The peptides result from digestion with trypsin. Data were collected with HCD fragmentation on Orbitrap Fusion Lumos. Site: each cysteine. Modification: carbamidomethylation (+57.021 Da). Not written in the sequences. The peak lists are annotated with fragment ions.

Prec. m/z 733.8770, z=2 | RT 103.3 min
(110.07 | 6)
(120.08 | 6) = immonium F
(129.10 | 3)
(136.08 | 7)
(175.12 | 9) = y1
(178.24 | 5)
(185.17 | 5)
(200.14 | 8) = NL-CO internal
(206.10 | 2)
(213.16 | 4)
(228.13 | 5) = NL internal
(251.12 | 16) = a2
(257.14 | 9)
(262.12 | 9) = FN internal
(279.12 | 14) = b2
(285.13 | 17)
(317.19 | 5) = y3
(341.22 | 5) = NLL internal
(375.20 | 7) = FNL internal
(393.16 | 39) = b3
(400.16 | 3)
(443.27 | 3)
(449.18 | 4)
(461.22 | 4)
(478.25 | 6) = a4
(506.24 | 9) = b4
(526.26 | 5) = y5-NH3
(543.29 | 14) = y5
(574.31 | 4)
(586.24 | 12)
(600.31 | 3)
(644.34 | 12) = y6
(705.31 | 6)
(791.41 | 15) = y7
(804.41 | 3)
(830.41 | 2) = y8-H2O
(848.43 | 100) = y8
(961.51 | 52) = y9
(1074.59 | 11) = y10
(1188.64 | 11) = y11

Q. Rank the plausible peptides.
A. MFNLLGFTPEAAR - secure, 99%

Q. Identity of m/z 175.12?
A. The identity of the m/z 175.12 peak is y1: the last residue (R), charge 1+.